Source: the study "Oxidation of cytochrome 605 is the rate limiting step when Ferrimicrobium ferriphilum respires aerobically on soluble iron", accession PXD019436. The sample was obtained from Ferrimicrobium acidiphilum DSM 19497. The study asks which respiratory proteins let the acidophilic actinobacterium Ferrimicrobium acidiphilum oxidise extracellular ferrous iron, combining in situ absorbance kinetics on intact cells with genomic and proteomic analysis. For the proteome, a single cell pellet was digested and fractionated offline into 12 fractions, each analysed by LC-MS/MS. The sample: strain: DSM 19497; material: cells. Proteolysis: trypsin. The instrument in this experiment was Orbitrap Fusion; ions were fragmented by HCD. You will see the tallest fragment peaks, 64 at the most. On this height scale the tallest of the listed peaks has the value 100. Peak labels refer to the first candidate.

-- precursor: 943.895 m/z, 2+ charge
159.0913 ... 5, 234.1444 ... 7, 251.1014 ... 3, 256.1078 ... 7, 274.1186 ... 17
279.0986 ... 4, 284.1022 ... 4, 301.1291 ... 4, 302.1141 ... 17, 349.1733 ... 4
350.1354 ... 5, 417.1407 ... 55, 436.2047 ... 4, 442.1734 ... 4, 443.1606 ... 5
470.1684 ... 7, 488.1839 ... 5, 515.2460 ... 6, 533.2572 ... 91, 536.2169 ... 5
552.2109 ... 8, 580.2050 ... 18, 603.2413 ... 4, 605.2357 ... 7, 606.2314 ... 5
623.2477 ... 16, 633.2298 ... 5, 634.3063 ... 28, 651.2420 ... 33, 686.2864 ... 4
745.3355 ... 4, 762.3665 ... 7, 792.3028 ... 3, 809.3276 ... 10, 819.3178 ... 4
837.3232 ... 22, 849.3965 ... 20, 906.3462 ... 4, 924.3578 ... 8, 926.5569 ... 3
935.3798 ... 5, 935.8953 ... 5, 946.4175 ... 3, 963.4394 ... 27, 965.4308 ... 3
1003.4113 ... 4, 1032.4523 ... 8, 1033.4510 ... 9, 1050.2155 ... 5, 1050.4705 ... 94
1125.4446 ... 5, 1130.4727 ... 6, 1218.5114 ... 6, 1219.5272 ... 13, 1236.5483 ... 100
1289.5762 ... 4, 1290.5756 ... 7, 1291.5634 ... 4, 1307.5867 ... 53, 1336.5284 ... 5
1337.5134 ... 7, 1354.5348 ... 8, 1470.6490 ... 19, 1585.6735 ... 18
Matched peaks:
y(2) +SK 234.1444
y(3) +D 349.1733
y(4) +S 436.2047
y(5) +P 533.2572
y(6) +T 634.3063
y(7) +Q 762.3665
y(8) +S 849.3965
y(9) +N 963.4394
y(10) +S 1050.4705
y(11) +W 1236.5483
y(12) +A 1307.5867
y(13) +Y 1470.6490
y(14) +D 1585.6735
b(2) +N(deam)W 302.1141
b(3) +D 417.1407
b(4) +Y 580.2050
b(5) +A 651.2420
b(6) +W 837.3232
b(7) +S 924.3578
b(11) 1354.5348
y(5)-H2O 515.2460
y(7)-NH3 745.3355
y(9)-NH3 946.4175
y(10)-H2O 1032.4523
y(10)-NH3 1033.4510
y(11)-NH3 1219.5272
y(12)-H2O 1289.5762
b(2)-H2O 284.1022
b(5)-H2O 633.2298
b(6)-H2O 819.3178
b(7)-H2O 906.3462
b(11)-H2O 1336.5284
b(11)-NH3 1337.5134
a(2) 274.1186
a(4) 552.2109
a(5) 623.2477
a(6) 809.3276
prec-NH3²⁺ 935.3798
internal DY-CO 251.1014
internal DY 279.0986
internal DYA 350.1354
internal WDYA 536.2169
imm. W 159.0913
y(12)-H2O isotope 1290.5756
Candidate sequences:
1. N(deam)WDYAWSNSQTPSDSK: confident, 99%
Modified residues: deamidation on N1; Formula: C82H111N21O31; Share of listed intensity explained: 89%; Bond coverage: 13 of 15; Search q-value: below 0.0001; Protein: Putative ABC transporter-binding protein (FEAC_27220, A0A0D8FQH5); Taxon: Ferrimicrobium acidiphilum; Order taken from the database: N1-W2, S15-K16